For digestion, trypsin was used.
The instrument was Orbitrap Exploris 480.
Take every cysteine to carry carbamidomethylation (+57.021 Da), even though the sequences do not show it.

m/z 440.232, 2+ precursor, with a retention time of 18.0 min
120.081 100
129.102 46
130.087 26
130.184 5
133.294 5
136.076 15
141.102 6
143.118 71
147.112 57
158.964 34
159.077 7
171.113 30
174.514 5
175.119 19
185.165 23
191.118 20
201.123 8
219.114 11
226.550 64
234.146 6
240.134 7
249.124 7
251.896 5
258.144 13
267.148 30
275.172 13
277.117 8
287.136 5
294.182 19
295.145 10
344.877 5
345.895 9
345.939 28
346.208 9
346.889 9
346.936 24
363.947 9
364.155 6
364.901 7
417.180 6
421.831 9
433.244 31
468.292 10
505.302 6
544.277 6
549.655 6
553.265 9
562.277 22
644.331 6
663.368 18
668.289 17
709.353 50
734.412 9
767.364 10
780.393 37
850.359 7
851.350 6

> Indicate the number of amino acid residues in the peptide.
Residue count: 8.

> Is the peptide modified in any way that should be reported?
No, none.

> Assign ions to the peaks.
120.081 (F immonium), 129.102 (y1-H2O), 130.087 (y1-NH3), 143.118 (a2), 147.112 (y1), 159.077 (internal SA), 171.113 (b2), 191.118 (internal AF-CO), 219.114 (internal AF), 249.124 (internal FE-CO), 258.144 (y2-NH3), 275.172 (y2), 277.117 (internal FE), 287.136 (internal SAQ), 346.208 (y3), 433.244 (y4), 544.277 (y5-H2O), 562.277 (y5), 709.353 (y6), 780.393 (y7)

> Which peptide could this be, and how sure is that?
{"VAFESAQK": "99%"}

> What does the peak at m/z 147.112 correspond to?
Ion y1 is the peak at m/z 147.112: the last residue (K), charge 1+.